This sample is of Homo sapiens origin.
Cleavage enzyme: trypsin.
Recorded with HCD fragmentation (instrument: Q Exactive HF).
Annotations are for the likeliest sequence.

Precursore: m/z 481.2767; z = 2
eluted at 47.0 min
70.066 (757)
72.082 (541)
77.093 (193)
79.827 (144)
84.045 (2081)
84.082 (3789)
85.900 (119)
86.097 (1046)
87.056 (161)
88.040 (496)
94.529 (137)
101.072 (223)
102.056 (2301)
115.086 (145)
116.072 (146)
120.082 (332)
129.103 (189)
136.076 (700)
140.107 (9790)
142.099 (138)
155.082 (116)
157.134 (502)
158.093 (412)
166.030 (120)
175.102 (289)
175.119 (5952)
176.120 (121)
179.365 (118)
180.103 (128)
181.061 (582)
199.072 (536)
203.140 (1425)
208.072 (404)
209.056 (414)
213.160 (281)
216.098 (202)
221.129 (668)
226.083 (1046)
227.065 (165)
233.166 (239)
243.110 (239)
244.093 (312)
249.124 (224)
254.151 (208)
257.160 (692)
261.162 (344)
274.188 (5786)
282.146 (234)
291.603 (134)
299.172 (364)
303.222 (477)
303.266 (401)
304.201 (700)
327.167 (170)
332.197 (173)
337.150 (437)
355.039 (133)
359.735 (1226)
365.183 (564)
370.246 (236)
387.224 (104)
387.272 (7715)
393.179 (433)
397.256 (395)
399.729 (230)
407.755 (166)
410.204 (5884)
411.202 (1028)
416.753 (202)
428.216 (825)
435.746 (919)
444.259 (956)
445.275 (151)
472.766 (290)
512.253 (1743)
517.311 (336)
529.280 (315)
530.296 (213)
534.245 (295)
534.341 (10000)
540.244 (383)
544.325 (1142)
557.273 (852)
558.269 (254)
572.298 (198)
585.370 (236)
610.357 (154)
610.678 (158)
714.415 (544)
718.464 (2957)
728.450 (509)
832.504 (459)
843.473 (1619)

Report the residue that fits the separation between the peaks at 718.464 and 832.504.
The step is 114.040; asparagine (N) has residue mass 114.043 and matches it.

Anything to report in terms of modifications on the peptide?
Yes. On the peptide: propionylation on K3.

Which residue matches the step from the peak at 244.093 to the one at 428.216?
The separation is 184.123, consistent with lysine (K) with propionylation at residue mass 184.121.

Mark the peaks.
* 175.119 = y1
* 274.188 = y2
* 387.272 = y3
* 534.341 = y4
* 718.464 = y5
* 359.735 = y5++
* 832.504 = y6
* 416.753 = y6++
* 244.093 = b2
* 428.216 = b3
* 158.093 = y1-NH3
* 257.160 = y2-NH3
* 370.246 = y3-NH3
* 517.311 = y4-NH3
* 226.083 = b2-H2O
* 227.065 = b2-NH3
* 410.204 = b3-H2O
* 557.273 = b4-H2O
* 102.056 = a1
* 216.098 = a2
* 472.766 = precursor-NH3++
* 213.160 = int. IV
* 233.166 = int. FI-CO
* 261.162 = int. FI
* 299.172 = int. NK[Propionyl]
* 304.201 = int. K[Propionyl]F-CO
* 332.197 = int. K[Propionyl]F
* 72.082 = immonium V
* 84.045 = immonium E-H2O
* 86.097 = immonium L/I
* 87.056 = immonium N
* 120.082 = immonium F
* 176.120 = y1 isotope

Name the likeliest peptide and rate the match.
ENK[Propionyl]FIVR
Confidence: 90%

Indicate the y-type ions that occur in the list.
y1, y2, y3, y4, y5 and y6.

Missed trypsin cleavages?
None were missed.